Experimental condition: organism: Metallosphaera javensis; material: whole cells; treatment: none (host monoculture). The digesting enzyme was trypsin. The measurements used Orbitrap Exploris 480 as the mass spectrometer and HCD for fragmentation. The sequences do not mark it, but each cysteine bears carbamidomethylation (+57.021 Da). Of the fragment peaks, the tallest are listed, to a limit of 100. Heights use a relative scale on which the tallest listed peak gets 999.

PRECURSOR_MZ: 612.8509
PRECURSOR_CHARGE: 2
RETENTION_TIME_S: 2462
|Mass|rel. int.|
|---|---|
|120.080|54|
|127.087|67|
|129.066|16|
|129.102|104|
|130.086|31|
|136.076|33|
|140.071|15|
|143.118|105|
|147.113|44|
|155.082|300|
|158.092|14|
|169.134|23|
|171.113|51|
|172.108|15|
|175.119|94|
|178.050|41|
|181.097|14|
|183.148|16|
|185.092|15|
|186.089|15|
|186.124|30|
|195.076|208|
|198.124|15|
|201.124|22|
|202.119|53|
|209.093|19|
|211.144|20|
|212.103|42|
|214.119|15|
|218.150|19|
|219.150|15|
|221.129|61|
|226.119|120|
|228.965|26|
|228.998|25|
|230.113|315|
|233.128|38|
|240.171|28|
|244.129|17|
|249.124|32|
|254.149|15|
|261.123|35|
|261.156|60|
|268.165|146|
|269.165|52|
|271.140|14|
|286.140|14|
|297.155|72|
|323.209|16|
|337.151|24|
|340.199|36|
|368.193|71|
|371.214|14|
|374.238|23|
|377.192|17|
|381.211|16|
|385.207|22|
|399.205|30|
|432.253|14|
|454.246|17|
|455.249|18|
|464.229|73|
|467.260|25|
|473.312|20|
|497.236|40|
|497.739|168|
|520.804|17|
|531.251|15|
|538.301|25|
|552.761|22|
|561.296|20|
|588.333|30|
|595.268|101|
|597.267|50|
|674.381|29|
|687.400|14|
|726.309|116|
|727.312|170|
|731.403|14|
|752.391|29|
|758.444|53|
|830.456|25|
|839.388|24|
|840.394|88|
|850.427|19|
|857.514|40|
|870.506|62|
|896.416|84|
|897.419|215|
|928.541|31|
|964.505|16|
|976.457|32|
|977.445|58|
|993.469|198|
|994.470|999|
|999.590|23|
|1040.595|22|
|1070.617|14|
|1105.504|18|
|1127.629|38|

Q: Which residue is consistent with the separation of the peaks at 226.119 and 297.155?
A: The spacing comes out at 71.036. That corresponds to alanine (A), residue mass 71.037.

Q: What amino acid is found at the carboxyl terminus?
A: The residue is lysine (K).

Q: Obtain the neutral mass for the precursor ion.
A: The calculation (m/z − 1.00728) × 2 returns 1223.687 Da.

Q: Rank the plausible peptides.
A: PGAAAVAVDVINK (prob. 99%)

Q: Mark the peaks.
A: 127.087: a2; 129.102: y1-H2O; 130.086: y1-NH3; 147.113: y1; 155.082: b2; 198.124: a3; 226.119: b3; 244.129: y2-NH3; 261.156: y2; 297.155: b4; 340.199: a5; 368.193: b5; 371.214: y7-NH3^2; 374.238: y3; 467.260: b6; 473.312: y4; 538.301: b7; 588.333: y5; 687.400: y6; 752.391: b9; 758.444: y7; 857.514: y8; 928.541: y9; 999.590: y10; 1070.617: y11; 1127.629: y12

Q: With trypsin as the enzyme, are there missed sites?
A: The peptide contains none.

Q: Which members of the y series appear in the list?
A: y1, y2, y3, y4, y5, y6, y7, y8, y9, y10, y11 and y12.

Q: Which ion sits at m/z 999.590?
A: The annotation at m/z 999.590 is y10, which stands for the last 10 residues (AAVAVDVINK), charge 1+.

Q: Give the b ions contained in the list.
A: b2, b3, b4, b5, b6, b7 and b9.